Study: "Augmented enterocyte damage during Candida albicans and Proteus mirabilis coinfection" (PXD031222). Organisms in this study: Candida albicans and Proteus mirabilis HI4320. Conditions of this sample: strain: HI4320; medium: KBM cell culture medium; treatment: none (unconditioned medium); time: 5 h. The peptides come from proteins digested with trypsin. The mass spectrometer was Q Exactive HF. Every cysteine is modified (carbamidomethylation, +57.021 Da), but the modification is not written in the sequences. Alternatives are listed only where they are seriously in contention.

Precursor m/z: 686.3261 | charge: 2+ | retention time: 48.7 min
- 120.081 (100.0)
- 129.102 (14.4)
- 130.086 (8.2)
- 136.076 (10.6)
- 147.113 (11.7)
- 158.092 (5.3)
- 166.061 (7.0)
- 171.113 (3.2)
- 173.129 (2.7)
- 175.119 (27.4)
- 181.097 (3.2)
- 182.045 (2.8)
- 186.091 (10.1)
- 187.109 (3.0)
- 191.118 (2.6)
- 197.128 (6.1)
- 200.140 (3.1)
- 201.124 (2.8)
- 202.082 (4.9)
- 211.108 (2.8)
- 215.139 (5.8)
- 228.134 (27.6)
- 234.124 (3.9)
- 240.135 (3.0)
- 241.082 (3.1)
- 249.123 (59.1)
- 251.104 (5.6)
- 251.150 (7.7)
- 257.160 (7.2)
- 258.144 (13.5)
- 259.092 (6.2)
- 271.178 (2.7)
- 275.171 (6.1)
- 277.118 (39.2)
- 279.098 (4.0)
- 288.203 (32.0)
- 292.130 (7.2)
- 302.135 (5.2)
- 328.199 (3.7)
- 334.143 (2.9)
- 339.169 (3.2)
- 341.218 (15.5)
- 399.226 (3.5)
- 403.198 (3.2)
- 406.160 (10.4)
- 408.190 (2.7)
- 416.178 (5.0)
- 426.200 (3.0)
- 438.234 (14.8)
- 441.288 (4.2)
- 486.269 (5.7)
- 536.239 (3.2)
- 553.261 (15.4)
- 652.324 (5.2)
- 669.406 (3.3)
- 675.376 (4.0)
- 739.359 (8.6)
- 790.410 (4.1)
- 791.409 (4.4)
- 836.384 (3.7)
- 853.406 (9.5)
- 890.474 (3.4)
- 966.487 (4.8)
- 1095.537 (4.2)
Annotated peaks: 120.08 = immonium F | 249.12 = a2 | 277.12 = b2 | 228.13 = int(LN) | 553.26 = y4 | 438.23 = y3 | 129.10 = y1-H2O | 258.14 = y2-NH3 | 147.11 = y1 | 136.08 = immonium Y | 406.16 = b3 | 853.41 = y7 | 739.36 = y6 | 130.09 = y1-NH3 | 257.16 = y2-H2O | 292.13 = int(YQ) | 259.09 = int(EE) | 275.17 = y2 | 251.10 = int(DY-CO) | 302.14 = int(SVD) | 652.32 = y5 | 416.18 = int(NSVD) | 202.08 = int(NS) | 966.49 = y8 | 1095.54 = y9 | 279.10 = int(DY) | 836.38 = y7-NH3 | 536.24 = y4-NH3 | 200.14 = int(LN-CO) | 241.08 = int(EE-H2O) | 187.11 = int(SV)
Top hit: FEELNSVDYQK (firm, 99%)
Modified residues: none | Molecular formula: C61H90N14O22 | Precursor mass error: +1.6 ppm | Protein match: Energy-dependent translational throttle protein EttA (ettA, B4EY48) | Protein positions: 294-304 | Neutral mass: 1370.638 Da | Stretches of unproven order: F1-E2